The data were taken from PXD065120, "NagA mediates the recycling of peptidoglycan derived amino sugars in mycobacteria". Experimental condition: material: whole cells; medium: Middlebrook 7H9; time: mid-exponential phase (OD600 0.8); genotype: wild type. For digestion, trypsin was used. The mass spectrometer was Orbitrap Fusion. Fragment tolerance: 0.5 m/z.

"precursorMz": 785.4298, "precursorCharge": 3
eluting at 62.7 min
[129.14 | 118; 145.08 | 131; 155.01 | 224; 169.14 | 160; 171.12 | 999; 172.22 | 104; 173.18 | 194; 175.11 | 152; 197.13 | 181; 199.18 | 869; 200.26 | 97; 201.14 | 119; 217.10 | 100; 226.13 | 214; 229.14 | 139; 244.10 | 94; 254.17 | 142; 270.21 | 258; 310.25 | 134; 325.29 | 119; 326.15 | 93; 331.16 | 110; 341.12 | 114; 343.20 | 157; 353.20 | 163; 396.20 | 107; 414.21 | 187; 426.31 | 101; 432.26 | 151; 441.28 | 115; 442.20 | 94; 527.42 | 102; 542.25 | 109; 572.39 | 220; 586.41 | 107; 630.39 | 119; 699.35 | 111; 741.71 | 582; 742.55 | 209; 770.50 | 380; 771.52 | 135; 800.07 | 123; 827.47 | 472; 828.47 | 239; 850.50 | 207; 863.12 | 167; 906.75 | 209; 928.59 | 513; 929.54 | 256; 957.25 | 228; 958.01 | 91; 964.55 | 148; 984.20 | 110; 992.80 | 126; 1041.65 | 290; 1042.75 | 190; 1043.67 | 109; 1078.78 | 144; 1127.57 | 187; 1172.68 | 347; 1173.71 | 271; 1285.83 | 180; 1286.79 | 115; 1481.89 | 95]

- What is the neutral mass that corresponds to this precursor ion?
  Using (m/z − 1.00728) × 3, the mass is 2353.268 Da.

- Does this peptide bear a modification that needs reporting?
  Modifications to report: none.

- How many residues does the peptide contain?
  A total of 24 residues.

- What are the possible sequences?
  VVATATSGADPVIMLTGPTPATRK [confident]

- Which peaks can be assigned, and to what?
  y1-H2O+ = 129.14; a2+ = 171.12; b2+ = 199.18; b3+ = 270.21; b4-H2O+ = 353.20; y5+ = 572.39; b7+ = 630.39; y14++ = 741.71; y7+ = 770.50; y7+ 13C = 771.52; y8+ = 827.47; y8+ 13C = 828.47; y17++ = 863.12; y18++ = 906.75; y9+ = 928.59; y9+ 13C = 929.54; y19++ = 957.25; y20++ = 992.80; y10+ = 1041.65; y10+ 13C = 1042.75; y22++ = 1078.78; y11+ = 1172.68; y11+ 13C = 1173.71; y12+ = 1285.83; y12+ 13C = 1286.79; y14+ = 1481.89

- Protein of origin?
  Acetyl-CoA acetyltransferase (MSMEG_5721, A0R466), residues 286 to 309.